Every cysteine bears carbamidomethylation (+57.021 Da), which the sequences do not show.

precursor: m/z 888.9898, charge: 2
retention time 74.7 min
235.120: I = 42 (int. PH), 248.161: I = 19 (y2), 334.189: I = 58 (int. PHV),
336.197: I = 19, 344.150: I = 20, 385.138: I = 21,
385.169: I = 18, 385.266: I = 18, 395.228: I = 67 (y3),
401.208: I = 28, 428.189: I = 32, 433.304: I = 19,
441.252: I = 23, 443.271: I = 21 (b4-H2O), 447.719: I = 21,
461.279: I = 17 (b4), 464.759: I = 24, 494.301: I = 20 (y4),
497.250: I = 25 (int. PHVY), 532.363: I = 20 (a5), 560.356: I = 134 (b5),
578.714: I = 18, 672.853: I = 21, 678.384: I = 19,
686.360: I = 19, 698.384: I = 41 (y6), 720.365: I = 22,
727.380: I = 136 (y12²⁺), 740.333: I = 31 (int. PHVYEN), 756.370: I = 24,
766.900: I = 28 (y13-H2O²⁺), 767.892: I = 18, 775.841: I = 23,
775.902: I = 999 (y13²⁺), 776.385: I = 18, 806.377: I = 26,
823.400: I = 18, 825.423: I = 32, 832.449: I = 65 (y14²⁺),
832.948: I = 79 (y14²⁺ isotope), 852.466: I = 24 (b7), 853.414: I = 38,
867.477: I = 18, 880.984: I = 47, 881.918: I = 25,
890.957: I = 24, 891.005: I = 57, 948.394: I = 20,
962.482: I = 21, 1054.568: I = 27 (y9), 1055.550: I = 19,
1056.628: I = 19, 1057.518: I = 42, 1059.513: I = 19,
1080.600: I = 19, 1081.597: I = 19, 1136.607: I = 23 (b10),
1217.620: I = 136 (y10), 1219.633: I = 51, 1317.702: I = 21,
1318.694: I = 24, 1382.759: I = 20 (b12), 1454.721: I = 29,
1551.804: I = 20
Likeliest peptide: LLPHVYENIGFVFTK - near certain, 99%
Calculated mass: 1775.9610 Da
Matched intensity: 66%
Bond coverage: 12 of 14
Residues whose order the peaks leave open: N8-I9, T14-K15

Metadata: Organism(s): Adineta vaga. Recorded for this sample: material: whole animal soluble protein extract. The peptides result from digestion with trypsin. Measured on timsTOF Pro.